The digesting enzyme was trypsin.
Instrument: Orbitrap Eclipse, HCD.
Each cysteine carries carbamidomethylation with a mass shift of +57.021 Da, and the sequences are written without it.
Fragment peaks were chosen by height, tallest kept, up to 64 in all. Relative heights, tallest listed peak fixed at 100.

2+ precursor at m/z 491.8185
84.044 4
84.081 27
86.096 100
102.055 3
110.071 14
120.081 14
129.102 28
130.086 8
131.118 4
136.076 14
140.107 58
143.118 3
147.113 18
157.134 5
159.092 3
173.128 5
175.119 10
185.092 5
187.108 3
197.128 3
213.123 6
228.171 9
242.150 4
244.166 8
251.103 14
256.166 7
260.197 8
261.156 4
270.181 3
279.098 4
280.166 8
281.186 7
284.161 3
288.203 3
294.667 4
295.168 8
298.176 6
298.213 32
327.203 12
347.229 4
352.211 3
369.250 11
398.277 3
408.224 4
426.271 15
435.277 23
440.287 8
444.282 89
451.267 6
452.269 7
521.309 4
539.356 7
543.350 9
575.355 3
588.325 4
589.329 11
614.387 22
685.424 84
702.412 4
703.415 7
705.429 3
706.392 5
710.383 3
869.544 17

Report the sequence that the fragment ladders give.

Charge 2+ and m/z 491.8185 put the neutral mass of the precursor at 981.622 Da.

y ions read from the C-terminal end; the starting point is water plus a proton (19.018):
y1 147.113: +128.095 = K
y2 260.197: +113.084 = L/I
y3 347.229: +87.032 = S
y4 444.282: +97.053 = P
y5 543.350: +99.068 = V
y6 614.387: +71.037 = A
y7 685.424: +71.037 = A
y? 869.544: +184.120 = a gap (could be A + L/I, in either order)
Last y ion to whole peptide (MH+): 113.09 = L/I

From the N-terminus, the b series, with one proton (1.007) as its origin:
b? 298.213: +297.206 = residues left unassigned
b? 369.250: +71.037 = A
b? 440.287: +71.037 = A
b? 539.356: +99.069 = V

Together the steps give L[184.120]AAVPSLK, with each open stretch written as its mass. Read L as L or I.

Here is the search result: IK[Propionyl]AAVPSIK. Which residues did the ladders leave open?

K[Propionyl] weighs 184.121, for the gap of 184.120.
Calculated mass 981.622 Da; observed 981.622 Da.

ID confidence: strong
Marked peaks: 84.081 immonium K-NH3, 86.096 immonium L/I, 129.102 y1-H2O, 130.086 y1-NH3, 147.113 y1, 185.092 internal-PS, 197.128 internal-VP, 228.171 internal-K[Propionyl]A-CO, 242.150 internal-AAV, 256.166 internal-K[Propionyl]A, 260.197 y2, 270.181 b5²⁺, 280.166 internal-PSI-H2O, 281.186 b2-NH3, 284.161 internal-VPS, 298.176 internal-PSI, 298.213 b2, 327.203 internal-K[Propionyl]AA, 347.229 y3, 369.250 b3, 426.271 y4-H2O, 435.277 y8²⁺, 440.287 b4, 444.282 y4, 539.356 b5, 543.350 y5, 614.387 y6, 685.424 y7, 705.429 b7-H2O, 869.544 y8